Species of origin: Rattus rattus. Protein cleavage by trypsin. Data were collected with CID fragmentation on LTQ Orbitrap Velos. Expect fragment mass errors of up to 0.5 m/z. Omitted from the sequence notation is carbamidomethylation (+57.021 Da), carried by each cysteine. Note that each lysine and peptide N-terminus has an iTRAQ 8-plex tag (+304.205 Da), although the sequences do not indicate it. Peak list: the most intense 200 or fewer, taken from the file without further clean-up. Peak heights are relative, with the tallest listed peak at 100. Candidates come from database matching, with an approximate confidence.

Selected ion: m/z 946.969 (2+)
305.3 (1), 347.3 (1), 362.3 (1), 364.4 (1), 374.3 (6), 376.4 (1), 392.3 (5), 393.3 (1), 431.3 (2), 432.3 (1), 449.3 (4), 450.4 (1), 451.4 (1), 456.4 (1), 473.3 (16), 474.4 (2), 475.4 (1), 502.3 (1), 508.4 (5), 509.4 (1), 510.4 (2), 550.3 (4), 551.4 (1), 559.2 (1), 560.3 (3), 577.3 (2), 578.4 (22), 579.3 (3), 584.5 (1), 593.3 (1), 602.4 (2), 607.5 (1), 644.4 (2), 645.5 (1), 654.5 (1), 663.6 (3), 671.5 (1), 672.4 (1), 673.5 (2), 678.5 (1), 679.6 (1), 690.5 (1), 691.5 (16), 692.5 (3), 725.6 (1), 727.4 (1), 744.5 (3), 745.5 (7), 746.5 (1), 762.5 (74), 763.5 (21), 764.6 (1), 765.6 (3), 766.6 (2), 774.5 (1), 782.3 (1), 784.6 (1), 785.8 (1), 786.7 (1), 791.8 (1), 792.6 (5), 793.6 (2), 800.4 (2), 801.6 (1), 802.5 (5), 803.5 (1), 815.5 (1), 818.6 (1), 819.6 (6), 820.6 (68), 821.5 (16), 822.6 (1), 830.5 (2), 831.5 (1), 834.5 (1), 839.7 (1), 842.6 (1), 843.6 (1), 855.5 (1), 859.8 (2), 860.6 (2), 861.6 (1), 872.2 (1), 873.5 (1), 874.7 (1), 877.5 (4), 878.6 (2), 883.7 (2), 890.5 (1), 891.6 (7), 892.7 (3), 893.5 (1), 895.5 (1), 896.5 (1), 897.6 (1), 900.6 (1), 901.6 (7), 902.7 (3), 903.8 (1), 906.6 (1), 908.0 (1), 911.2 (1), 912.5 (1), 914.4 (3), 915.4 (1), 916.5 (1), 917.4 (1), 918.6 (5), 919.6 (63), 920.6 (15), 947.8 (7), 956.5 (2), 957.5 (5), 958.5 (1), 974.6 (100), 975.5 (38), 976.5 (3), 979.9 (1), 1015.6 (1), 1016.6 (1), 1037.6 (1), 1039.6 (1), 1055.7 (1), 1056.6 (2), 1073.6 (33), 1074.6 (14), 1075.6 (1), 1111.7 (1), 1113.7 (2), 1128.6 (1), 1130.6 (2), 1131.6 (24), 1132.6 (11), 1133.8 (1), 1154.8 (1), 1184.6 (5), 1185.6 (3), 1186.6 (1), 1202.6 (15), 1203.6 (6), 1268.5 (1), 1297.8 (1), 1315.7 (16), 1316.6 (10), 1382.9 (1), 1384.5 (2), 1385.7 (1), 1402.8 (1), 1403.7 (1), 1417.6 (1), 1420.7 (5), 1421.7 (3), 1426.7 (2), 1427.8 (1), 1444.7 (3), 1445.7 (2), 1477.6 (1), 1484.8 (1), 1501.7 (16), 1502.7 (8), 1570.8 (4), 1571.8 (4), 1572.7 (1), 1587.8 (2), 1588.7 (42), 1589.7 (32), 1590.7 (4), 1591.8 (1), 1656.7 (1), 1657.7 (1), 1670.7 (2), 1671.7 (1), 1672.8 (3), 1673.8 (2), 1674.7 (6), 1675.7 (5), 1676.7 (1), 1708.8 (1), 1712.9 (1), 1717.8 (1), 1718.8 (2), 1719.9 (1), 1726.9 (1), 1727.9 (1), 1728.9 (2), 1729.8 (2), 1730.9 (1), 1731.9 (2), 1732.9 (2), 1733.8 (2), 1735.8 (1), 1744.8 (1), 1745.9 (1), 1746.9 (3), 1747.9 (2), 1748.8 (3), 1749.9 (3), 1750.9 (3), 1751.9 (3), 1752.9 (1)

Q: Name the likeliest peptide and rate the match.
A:
1. SGELEVPDCEGLQR [firm]

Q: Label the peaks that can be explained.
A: 392.3 = b1, 393.3 = b1 13C, 431.3 = b2-H2O, 432.3 = b2-H2O 13C, 449.3 = b2, 450.4 = b2 13C, 473.3 = y4, 474.4 = y4 13C, 550.3 = a3, 560.3 = b3-H2O, 578.4 = b3, 579.3 = b3 13C, 602.4 = y5, 663.6 = a4, 691.5 = b4, 692.5 = b4 13C, 744.5 = y6-H2O, 745.5 = y6-NH3, 746.5 = y6-NH3 13C, 762.5 = y6, 763.5 = y6 13C, 792.6 = a5, 802.5 = b5-H2O, 803.5 = b5-H2O 13C, 820.6 = b5, 821.5 = b5 13C, 877.5 = y7, 878.6 = y7 13C, 891.6 = a6, 901.6 = b6-H2O, 902.7 = b6-H2O 13C, 919.6 = b6, 920.6 = b6 13C, 957.5 = y8-NH3, 958.5 = y8-NH3 13C, 974.6 = y8, 975.5 = y8 13C, 1073.6 = y9, 1074.6 = y9 13C, 1131.6 = b8, 1132.6 = b8 13C, 1184.6 = y10-H2O, 1202.6 = y10, 1203.6 = y10 13C, 1315.7 = y11, 1316.6 = y11 13C, 1420.7 = b10, 1421.7 = b10 13C, 1444.7 = y12, 1445.7 = y12 13C, 1501.7 = y13, 1502.7 = y13 13C, 1718.8 = b13, 1719.9 = b13 13C

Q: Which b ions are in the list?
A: b1, b2, b3, b4, b5, b6, b8, b10 and b13.

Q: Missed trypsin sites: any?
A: No, none.